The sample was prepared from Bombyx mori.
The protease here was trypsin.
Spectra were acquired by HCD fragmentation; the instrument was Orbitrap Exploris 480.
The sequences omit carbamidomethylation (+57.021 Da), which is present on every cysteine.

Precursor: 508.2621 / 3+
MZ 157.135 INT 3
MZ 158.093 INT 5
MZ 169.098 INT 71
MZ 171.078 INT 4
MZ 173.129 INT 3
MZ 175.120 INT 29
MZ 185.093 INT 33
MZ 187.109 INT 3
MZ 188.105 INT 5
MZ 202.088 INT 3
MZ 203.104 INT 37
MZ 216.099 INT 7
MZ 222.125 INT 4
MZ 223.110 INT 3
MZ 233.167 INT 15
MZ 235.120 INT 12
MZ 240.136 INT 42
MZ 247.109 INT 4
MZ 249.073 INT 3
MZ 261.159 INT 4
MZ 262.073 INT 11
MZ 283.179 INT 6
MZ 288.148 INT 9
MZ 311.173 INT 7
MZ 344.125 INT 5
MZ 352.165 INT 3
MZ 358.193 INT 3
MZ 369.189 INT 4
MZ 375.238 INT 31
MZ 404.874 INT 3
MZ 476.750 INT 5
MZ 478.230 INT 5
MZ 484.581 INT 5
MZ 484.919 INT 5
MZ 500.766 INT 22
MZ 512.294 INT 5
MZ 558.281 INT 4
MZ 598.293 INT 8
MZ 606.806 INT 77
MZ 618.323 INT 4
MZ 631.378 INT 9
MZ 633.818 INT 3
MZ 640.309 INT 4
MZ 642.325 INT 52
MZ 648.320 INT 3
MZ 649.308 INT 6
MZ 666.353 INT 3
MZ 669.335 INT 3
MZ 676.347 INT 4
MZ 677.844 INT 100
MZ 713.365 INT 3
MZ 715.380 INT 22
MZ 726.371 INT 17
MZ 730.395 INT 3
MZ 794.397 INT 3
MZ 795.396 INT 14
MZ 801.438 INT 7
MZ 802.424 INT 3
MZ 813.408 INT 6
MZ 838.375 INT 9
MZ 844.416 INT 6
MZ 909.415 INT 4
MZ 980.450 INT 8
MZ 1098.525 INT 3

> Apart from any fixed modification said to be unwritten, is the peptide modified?
The answer is no.

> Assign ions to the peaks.
175.120 → y1
375.238 → y3
618.323 → y6
715.380 → y7
358.193 → y7++
844.416 → y8
500.766 → y9++
558.281 → y10++
606.806 → y11++
642.325 → y12++
677.844 → y13++
726.371 → y14++
484.581 → y14+++
169.098 → b2
240.136 → b3
311.173 → b4
158.093 → y1-NH3
1098.525 → y10-NH3
598.293 → y11-NH3++
633.818 → y12-NH3++
669.335 → y13-NH3++
222.125 → b3-H2O
283.179 → a4
369.189 → internal PDR
484.919 → y14+++ isotope

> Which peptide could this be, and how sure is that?
APAAPDREPGADSIR
Est. probability: 99%